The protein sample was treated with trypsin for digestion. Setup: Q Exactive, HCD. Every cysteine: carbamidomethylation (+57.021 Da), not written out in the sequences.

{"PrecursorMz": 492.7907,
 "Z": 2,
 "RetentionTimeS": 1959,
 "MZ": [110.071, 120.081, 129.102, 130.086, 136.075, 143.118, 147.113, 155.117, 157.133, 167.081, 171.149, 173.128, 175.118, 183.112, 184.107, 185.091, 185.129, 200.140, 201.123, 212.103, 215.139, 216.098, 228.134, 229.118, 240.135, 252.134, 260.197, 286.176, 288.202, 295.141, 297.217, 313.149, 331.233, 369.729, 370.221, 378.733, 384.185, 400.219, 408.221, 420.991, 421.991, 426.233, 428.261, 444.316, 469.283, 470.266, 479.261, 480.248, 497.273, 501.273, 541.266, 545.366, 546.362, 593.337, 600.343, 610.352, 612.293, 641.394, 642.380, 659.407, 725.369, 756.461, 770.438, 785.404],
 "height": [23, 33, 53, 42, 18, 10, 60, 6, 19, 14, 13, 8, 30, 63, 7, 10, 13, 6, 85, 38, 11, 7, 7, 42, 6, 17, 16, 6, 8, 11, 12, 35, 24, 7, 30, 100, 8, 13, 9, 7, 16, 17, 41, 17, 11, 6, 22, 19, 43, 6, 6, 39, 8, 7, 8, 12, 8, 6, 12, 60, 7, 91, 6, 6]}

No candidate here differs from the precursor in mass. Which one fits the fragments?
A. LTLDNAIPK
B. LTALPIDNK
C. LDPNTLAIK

Answer: C (LDPNTLAIK). b and y ions matched to peaks: 3 for A, 4 for B and 10 for C.

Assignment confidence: near certain, 99%
Identified fragments:
mz,ion
378.733,y7++
756.461,y7+
201.123,a2+
659.407,y6+
147.113,y1+
129.102,y1-H2O+
497.273,internal PNTLA
130.086,y1-NH3+
229.118,b2+
545.366,y5+
212.103,internal PN
313.149,internal PNT
370.221,y7-NH3++
331.233,y3+
157.133,internal LA-CO
444.316,y4+
426.233,internal PNTL
260.197,y2+
185.129,internal LA
400.219,internal NTLA
610.352,internal PNTLAI
642.380,y6-NH3+
215.139,internal TL
295.141,internal PNT-H2O
369.729,y7-H2O++
216.098,internal NT
184.107,internal PN-CO
641.394,y6-H2O+
286.176,internal TLA
541.266,b5+